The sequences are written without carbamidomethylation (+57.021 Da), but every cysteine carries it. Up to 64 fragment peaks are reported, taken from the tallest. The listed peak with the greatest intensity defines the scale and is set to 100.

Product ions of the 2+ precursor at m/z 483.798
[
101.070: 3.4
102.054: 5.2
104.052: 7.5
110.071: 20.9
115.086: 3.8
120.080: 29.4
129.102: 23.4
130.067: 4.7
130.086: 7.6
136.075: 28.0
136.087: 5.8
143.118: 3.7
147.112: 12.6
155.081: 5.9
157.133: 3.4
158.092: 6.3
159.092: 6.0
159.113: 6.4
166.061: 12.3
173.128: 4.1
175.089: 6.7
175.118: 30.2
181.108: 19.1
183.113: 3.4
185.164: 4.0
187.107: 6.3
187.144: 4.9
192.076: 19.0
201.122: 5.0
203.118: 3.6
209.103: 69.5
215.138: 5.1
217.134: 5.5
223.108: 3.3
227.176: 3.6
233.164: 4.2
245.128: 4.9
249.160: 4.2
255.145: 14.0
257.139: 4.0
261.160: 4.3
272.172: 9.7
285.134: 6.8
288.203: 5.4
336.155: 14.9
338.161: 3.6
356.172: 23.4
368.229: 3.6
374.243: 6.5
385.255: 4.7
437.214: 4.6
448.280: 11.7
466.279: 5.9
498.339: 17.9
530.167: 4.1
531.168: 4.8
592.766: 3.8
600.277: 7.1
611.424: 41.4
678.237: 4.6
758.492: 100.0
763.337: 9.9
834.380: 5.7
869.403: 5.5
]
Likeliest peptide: AHFIILPR
Probability correct: 99%
Other possibilities: none in contention
Monoisotopic mass: 965.5811 Da
Explained intensity: 60%
Bonds covered: 7 of 7
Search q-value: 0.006
Stretches of unproven order: none
Explained peaks: 110.071 imm H, 120.080 imm F, 158.092 y1-17, 175.118 y1, 181.108 a2, 209.103 b2, 227.176 internal-II, 233.164 internal-FI-28, 255.145 y2-17, 257.139 internal-HF-28, 261.160 internal-FI, 272.172 y2, 285.134 internal-HF, 338.161 b3-18, 356.172 b3, 368.229 y3-17, 374.243 internal-FII, 385.255 y3, 448.280 y7^2+, 498.339 y4, 611.424 y5, 758.492 y6

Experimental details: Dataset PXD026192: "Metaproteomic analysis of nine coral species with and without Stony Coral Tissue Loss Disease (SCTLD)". Conditions of this sample: organism: Meandrina meandrites; material: coral nubbin (tissue with skeleton). For digestion, trypsin was used. Source instrument: Orbitrap Fusion Lumos.